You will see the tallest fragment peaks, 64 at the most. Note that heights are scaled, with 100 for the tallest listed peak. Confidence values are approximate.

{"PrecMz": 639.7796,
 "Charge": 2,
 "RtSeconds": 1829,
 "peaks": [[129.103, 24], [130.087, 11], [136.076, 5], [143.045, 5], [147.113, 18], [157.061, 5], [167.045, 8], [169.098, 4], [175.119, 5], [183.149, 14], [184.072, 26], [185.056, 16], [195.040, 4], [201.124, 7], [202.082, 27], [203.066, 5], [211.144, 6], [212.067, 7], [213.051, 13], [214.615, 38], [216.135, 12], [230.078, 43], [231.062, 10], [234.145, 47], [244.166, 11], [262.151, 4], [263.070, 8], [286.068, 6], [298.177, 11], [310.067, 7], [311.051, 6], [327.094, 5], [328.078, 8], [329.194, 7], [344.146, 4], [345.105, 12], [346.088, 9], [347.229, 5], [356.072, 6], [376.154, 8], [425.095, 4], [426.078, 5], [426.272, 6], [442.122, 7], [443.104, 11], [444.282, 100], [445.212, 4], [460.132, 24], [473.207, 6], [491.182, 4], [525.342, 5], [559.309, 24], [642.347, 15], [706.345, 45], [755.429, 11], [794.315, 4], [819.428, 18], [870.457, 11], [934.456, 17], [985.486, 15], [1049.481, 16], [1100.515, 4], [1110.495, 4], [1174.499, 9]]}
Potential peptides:
1. NDDDIM[+15.9949]DPISK (confidence 99%)
Mods: oxidation on M6 | Chemical formula: C51H83N13O23S | Error: +0.1 ppm | Matched intensity: 76% | Bond coverage: 9 of 10 | From protein: Serine/threonine-protein phosphatase 4 regulatory subunit 3A (PPP4R3A, Q6IN85) | Position in protein: 705-715 | Residues whose order the peaks leave open: N1-D2
Ions assigned: y1-H2O = 129.103, y1-NH3 = 130.087, y1 = 147.113, internal-PI-CO = 183.149, internal-IS = 201.124, a2 = 202.082, internal-DD-CO = 203.066, internal-PI = 211.144, b2-H2O = 212.067, b2-NH3 = 213.051, y2-H2O = 216.135, b2 = 230.078, internal-DD = 231.062, y2 = 234.145, internal-M[+15.9949]D = 263.070, internal-PIS = 298.177, b3-H2O = 327.094, b3-NH3 = 328.078, internal-DDI = 344.146, b3 = 345.105, internal-DDD = 346.088, y3 = 347.229, internal-DIM[+15.9949] = 376.154, y4-H2O = 426.272, b4-H2O = 442.122, b4-NH3 = 443.104, y4 = 444.282, b4 = 460.132, internal-IM[+15.9949]DP = 473.207, internal-DDIM[+15.9949] = 491.182, y5 = 559.309, y6-CH4SO = 642.347, y6 = 706.345, y7-CH4SO = 755.429, y7 = 819.428, y8-CH4SO = 870.457, y8 = 934.456, y9-CH4SO = 985.486, y9 = 1049.481, y10-CH4SO = 1100.515

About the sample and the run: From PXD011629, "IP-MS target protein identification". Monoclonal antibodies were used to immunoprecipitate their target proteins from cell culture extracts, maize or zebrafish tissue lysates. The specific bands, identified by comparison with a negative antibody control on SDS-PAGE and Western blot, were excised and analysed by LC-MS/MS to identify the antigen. Sample conditions: material: SDS-PAGE gel band of immunoprecipitate; treatment: immunoprecipitation with monoclonal antibody; extract: antibody pull-down, in-gel digest. Digestion of the proteins employed trypsin. Fragmented by HCD.